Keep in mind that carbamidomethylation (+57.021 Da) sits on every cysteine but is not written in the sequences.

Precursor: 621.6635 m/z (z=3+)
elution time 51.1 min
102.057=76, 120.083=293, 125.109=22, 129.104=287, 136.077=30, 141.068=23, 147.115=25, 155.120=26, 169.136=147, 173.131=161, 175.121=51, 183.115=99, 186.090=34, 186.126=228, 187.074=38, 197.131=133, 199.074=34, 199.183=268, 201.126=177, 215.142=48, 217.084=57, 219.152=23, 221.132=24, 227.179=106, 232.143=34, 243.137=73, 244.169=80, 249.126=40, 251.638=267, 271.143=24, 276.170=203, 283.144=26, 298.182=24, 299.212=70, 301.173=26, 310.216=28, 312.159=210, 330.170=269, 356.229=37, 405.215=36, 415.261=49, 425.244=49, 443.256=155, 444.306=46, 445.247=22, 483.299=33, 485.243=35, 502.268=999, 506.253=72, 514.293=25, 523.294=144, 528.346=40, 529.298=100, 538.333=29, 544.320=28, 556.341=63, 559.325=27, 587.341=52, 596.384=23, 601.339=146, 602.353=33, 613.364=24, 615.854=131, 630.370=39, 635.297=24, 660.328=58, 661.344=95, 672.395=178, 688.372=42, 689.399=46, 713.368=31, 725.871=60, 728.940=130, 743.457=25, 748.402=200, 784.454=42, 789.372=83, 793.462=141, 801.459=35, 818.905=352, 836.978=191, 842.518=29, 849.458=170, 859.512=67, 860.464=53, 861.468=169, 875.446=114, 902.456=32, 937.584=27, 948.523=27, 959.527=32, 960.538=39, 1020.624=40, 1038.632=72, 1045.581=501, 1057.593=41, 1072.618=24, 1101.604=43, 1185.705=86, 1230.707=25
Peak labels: 175.121 y1 | 232.143 y2 | 559.325 y5 | 688.372 y6 | 801.459 y7 | 1101.604 y10 | 661.344 y12 2+ | 725.871 y13 2+ | 818.905 y15 2+ | 875.446 y16 2+ | 227.179 b2 | 199.183 a2 | 102.057 E immonium | 136.077 Y immonium
ID: ILGEEGYGDKIEDLVGR - strong, 90%
Modified residues: none
Calculated monoisotopic mass: 1861.9422 Da
Bonds covered: 10 of 16
Precursor neutral mass: 1861.969 Da
Order not shown by the fragments: G3-E4, G6-Y7, G8-K10, D13-V15
Apparently also in the isolation window: LKEVGFADVLEADETPK, charge 3, m/z 621.00; its peaks: 147.115 y1 | 244.169 y2 | 660.328 y6 | 789.372 y7 | 860.464 b8 | 902.456 y8 | 959.527 b9 | 1072.618 b10

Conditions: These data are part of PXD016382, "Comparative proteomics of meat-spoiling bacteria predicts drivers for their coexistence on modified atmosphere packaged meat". Conditions of this sample: material: bacterial cells; medium: meat simulation medium; time: exponential growth phase. Digestion protease: trypsin. Instrument = Q Exactive HF-X; fragmentation = HCD.